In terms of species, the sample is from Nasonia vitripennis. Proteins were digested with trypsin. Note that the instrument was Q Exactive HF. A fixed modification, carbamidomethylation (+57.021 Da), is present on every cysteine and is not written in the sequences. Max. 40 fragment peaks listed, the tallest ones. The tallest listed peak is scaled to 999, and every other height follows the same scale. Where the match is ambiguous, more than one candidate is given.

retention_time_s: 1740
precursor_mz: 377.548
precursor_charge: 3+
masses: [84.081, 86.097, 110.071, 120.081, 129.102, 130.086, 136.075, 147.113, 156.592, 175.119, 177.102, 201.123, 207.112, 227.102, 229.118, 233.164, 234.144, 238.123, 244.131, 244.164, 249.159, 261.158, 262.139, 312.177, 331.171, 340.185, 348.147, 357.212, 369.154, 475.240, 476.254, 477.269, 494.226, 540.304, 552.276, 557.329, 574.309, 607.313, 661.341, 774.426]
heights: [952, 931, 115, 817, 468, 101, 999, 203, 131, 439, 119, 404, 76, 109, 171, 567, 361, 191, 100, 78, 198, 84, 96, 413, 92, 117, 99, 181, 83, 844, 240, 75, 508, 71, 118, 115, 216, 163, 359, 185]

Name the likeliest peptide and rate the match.
KDILSVYHR
Assignment confidence: 99%
Other contenders: none

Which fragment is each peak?
K-NH3 immonium 84.081
L/I immonium 86.097
H immonium 110.071
Y immonium 136.075
y2 2+ 156.592
y1 175.119
LS internal 201.123
b2-NH3 227.102
DI internal 229.118
y3 2+ 238.123
b2 244.131
y2 312.177
y5 2+ 331.171
b3-NH3 340.185
b3 357.212
y3 475.240
b5-NH3 540.304
b5 557.329
y4 574.309
y5 661.341
y6 774.426

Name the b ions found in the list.
b2, b3 and b5.

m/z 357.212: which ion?
The ion observed at m/z 357.212 is b3. It represents the first 3 residues (KDI), charge 1+.